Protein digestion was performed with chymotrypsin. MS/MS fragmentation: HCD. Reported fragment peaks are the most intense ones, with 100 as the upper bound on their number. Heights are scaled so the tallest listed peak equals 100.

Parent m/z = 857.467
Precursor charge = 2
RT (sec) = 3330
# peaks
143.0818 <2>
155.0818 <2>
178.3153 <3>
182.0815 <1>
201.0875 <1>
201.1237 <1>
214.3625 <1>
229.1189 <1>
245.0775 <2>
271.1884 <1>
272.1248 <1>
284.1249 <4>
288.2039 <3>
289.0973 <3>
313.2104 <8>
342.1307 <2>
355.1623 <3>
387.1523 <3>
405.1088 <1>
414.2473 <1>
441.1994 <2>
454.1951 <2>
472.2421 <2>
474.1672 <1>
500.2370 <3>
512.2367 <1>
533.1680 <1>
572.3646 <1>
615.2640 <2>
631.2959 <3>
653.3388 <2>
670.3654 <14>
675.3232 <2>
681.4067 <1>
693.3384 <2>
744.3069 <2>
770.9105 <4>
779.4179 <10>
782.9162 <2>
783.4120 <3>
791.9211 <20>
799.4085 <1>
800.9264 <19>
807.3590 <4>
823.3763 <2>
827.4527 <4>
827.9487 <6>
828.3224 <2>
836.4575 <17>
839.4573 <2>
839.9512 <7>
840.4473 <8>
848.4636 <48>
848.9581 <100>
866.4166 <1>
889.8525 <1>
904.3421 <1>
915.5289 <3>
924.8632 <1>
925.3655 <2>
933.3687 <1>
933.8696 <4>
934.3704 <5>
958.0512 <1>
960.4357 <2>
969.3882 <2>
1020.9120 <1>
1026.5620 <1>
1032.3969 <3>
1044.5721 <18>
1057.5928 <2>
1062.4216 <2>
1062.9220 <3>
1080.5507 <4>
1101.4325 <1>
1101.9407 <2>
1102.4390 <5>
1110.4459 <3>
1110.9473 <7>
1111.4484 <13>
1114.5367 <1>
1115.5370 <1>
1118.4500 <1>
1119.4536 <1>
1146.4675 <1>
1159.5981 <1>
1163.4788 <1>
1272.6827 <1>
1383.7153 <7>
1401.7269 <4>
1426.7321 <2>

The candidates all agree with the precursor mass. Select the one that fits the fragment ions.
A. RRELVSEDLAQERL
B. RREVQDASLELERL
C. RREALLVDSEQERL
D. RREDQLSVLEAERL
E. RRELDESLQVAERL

Option E, RRELDESLQVAERL. b and y ions matched to peaks: 8 for A, 7 for B, 7 for C, 7 for D and 12 for E.

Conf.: firm, 99%
Peak assignments: {"201.0875": "int(AE)", "201.1237": "int(SL)", "229.1189": "int(LD)", "245.0775": "int(DE)", "288.2039": "y2", "313.2104": "b2", "653.3388": "b5-NH3", "670.3654": "b5", "770.9105": "y13-NH3^2", "779.4179": "y13^2", "782.9162": "b13-H2O^2", "783.4120": "b13-NH3^2", "791.9211": "b13^2", "799.4085": "b6", "848.4636": "precursor-H2O^2", "848.9581": "precursor-NH3^2", "915.5289": "y8", "1026.5620": "y9-H2O", "1044.5721": "y9", "1159.5981": "y10", "1272.6827": "y11", "1383.7153": "y12-H2O", "1401.7269": "y12", "1426.7321": "b12"}